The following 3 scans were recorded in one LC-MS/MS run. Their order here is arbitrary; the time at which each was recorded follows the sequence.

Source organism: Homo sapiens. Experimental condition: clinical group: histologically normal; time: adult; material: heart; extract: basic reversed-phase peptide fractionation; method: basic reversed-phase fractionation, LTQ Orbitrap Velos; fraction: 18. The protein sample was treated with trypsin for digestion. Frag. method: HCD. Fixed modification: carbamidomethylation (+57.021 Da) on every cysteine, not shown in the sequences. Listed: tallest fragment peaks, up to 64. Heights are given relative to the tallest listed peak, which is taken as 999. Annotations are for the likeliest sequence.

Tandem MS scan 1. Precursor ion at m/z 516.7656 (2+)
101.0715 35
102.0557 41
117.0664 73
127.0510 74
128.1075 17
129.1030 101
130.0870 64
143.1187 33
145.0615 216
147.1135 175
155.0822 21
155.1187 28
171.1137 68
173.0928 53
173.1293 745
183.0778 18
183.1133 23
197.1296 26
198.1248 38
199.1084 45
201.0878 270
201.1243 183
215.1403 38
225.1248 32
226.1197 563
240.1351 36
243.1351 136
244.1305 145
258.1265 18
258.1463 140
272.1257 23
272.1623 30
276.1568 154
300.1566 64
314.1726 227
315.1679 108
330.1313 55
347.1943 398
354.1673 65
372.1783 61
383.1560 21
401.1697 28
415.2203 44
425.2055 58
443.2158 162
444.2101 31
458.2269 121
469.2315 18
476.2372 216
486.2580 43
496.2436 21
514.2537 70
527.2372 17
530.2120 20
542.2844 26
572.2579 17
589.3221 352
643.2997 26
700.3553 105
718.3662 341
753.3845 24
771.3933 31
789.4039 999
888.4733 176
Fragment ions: immonium E (102.0557); a1 (117.0664); y1-H2O (129.1030); y1-NH3 (130.0870); internal-VA-CO (143.1187); b1 (145.0615); y1 (147.1135); internal-VA (171.1137); internal-AE-CO (173.0928); internal-AE-H2O (183.0778); internal-AE (201.0878); internal-EL-CO (215.1403); internal-EL-H2O (225.1248); b2-H2O (226.1197); internal-EL (243.1351); b2 (244.1305); y2-H2O (258.1463); y2 (276.1568); internal-VAE (300.1566); internal-AEL (314.1726); b3 (315.1679); internal-EAE (330.1313); y3 (347.1943); internal-ELE-H2O (354.1673); internal-ELE (372.1783); internal-AELE (443.2158); b4 (444.2101); y4-H2O (458.2269); y4 (476.2372); y5 (589.3221); y6-H2O (700.3553); y6 (718.3662); y7-H2O (771.3933); y7 (789.4039); y8 (888.4733)
Suggested sequence: [Carbamyl]-TVAELEAEK - 0.99
RT (min): 36.6

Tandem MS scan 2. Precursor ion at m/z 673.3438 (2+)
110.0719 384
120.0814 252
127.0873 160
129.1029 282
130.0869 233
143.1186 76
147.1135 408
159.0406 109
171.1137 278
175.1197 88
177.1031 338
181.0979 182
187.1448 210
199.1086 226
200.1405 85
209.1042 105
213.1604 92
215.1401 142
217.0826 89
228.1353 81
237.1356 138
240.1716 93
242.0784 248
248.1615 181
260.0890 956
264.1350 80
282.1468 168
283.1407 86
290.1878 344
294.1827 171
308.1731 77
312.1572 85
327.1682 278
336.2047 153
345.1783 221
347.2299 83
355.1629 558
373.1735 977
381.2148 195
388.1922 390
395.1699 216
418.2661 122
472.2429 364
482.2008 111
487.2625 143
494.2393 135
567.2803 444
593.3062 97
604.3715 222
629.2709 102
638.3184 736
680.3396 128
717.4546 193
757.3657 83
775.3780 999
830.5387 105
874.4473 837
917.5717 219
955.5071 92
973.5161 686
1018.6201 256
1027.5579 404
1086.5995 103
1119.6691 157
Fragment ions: immonium H (110.0719); immonium F (120.0814); y1-H2O (129.1029); y1-NH3 (130.0869); y1 (147.1135); b1 (159.0406); internal-TI-CO (187.1448); internal-HA (209.1042); internal-IV (213.1604); internal-TI (215.1401); internal-ES (217.0826); internal-VH (237.1356); b2-H2O (242.0784); b2 (260.0890); y2 (294.1827); internal-VHA (308.1731); internal-VVH (336.2047); a3 (345.1783); b3-H2O (355.1629); b3 (373.1735); y3 (381.2148); y7²⁺ (388.1922); internal-HAGE (395.1699); b4 (472.2429); y9²⁺ (487.2625); y5 (567.2803); y6 (638.3184); y7-H2O (757.3657); y7 (775.3780); y8 (874.4473); y9-H2O (955.5071); y9 (973.5161); y10 (1086.5995)
Suggested sequence: [Carbamyl]-DTIVVHAGESFK - 0.99
RT (min): 47.2

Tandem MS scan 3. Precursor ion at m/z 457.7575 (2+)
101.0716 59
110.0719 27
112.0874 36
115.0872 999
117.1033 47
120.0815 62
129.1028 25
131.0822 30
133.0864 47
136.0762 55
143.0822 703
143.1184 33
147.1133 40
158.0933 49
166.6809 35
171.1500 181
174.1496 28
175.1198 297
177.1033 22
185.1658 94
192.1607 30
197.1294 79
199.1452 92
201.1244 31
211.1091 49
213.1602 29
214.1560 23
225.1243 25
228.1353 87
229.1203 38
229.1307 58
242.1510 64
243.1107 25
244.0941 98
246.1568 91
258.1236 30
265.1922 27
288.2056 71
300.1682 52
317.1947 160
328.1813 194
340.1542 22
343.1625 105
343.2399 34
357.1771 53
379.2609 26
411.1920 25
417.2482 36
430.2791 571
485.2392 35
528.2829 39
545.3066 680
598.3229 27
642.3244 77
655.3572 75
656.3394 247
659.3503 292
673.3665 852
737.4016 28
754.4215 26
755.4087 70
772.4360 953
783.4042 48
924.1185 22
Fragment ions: immonium Q (101.0716); immonium R-NH3 (112.0874); a1 (115.0872); b1 (143.0822); y1-NH3 (158.0933); y1 (175.1198); internal-DL-CO (201.1244); a2 (214.1560); internal-VQ (228.1353); internal-DL (229.1203); y2-NH3 (229.1307); b2 (242.1510); internal-QD (244.0941); y2 (246.1568); y3-NH3 (300.1682); y3 (317.1947); y6-H2O²⁺ (328.1813); internal-VQD (343.1625); internal-QDL (357.1771); y4 (430.2791); b4 (485.2392); y5-NH3 (528.2829); y5 (545.3066); b5 (598.3229); y6-H2O (655.3572); y6-NH3 (656.3394); y6 (673.3665); y7-H2O (754.4215); y7-NH3 (755.4087); y7 (772.4360)
Suggested sequence: [Carbamyl]-VVQDLAAR - 0.99
RT (min): 44.2